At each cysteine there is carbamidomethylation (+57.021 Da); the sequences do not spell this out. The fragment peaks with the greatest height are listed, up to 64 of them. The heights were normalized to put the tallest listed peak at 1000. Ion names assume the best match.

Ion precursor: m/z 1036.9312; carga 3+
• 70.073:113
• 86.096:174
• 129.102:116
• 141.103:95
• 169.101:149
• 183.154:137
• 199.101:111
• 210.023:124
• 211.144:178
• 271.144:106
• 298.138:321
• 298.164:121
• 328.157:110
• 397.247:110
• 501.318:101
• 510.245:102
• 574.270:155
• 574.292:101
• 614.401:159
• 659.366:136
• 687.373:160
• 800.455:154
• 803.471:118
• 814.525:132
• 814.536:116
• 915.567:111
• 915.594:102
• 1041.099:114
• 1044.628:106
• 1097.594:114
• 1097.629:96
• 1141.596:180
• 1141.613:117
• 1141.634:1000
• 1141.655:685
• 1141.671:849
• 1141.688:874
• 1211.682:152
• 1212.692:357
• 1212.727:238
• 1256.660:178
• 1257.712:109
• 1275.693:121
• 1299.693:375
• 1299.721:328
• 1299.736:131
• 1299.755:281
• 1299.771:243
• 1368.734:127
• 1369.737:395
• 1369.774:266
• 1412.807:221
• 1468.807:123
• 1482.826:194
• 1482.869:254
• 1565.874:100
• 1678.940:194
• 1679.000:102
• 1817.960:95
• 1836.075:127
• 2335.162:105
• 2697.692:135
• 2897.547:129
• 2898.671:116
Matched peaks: 501.318 -> y5 | 614.401 -> y6 | 814.525 -> y8 | 915.567 -> y9 | 1141.655 -> y11 | 1212.692 -> y12 | 1299.721 -> y13 | 1412.807 -> y14 | 1041.099 -> y20++ | 1211.682 -> y23++ | 2898.671 -> y27 | 211.144 -> b2 | 574.292 -> b5 | 687.373 -> b6 | 800.455 -> b7 | 1369.737 -> b12 | 1482.826 -> b13 | 1097.594 -> b20++ | 1836.075 -> y18-H2O | 1678.940 -> b15-H2O | 298.138 -> int. PAE | 86.096 -> immonium L/I
Assignment: LPAEYLLLDRANLLTLSAPETTVLVGGLR, probability 0.99
Modifications: none; Formula: C141H238N36O42; Error: +4.0 ppm; Share of listed intensity explained: 35%; Backbone bonds with an ion: 15 of 28; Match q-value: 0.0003; Source protein: Catalase-peroxidase (katG, A0ABM9H6E3); Location: 615-643; Taxon: Streptomyces globisporus

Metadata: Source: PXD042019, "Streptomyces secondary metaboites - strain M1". The biological source of the sample is Streptomyces globisporus. Recorded for this sample: strain: M1 (rhizosphere isolate); material: mycelium (intracellular proteins); time: 3 days; extract: tryptic/Lys-C peptides of TCA-precipitated protein. Proteins were digested with trypsin. Instrument | TripleTOF 5600.